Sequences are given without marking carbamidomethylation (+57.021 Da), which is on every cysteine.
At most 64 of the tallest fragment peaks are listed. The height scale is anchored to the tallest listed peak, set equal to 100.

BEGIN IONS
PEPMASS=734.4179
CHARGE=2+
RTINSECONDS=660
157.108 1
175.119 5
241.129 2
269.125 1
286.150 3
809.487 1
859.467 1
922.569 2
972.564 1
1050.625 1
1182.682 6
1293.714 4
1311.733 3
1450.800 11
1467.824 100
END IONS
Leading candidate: REPLLSLLQQDR (confident)
Mods: none
Chemical formula: C63H110N20O20
Error: +0.5 ppm
Matched intensity: 90%
Cleavages seen: 7 of 11
Observed mass: 1466.821 Da
Order not shown by the fragments: P3-L5, S6-L7, Q10-D11
Peak assignments: y1-18 157.108; y1 175.119; b2-17 269.125; b2 286.150; b7 809.487; y7 859.467; b8 922.569; b9 1050.625; y10 1182.682; b11 1293.714; y11 1311.733; precursor 1467.824

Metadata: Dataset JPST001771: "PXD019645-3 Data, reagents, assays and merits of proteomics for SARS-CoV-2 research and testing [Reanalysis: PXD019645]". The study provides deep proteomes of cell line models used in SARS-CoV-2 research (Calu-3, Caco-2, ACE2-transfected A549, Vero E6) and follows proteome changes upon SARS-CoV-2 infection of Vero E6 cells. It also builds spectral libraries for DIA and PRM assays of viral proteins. Experimental condition: material: cells. Proteins were cut into peptides with trypsin. These spectra were measured on Orbitrap Fusion Lumos.